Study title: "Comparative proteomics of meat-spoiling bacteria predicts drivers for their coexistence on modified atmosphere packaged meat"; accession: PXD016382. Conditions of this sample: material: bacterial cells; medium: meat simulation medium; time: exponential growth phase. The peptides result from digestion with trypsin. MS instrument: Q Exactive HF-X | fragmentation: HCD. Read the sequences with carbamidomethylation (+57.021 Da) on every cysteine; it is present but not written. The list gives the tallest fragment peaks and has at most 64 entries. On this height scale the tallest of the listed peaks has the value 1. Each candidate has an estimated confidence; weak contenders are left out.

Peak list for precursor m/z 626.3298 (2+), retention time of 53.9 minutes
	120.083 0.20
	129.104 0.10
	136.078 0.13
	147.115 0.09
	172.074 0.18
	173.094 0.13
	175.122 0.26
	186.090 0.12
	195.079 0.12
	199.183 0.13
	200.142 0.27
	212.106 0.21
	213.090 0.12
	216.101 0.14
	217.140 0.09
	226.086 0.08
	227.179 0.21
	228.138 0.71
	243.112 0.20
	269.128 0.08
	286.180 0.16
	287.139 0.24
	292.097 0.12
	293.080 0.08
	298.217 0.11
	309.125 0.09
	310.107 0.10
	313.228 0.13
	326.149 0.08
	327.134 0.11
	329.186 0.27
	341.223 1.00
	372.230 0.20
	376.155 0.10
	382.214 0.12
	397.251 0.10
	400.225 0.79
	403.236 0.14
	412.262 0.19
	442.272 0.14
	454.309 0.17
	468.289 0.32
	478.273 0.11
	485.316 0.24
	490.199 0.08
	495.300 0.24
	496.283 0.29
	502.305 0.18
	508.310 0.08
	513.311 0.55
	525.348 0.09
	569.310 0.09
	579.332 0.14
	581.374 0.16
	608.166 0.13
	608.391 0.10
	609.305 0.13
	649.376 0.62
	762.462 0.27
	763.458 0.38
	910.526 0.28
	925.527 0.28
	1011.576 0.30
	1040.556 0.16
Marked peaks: immonium F = 120.08, immonium Y = 136.08, y1 = 175.12, b2-17 = 195.08, b2 = 212.11, b3-18 = 309.13, b3-17 = 310.11, b3 = 327.13, internal-PDY = 376.16, y3 = 403.24, b4 = 490.20, y4 = 502.31, y9(2+) = 569.31, y5 = 649.38, y6 = 762.46, y7 = 925.53, y8 = 1040.56
ID: NPDYIFVIDR - 0.99
Mods: none | Monoisotopic mass: 1250.6295 Da | Precursor error: +12.4 ppm | Matched intensity: 24% | Cleavages seen: 8 of 9 | Observed mass: 1250.645 Da | Stretches of unproven order: I8-D9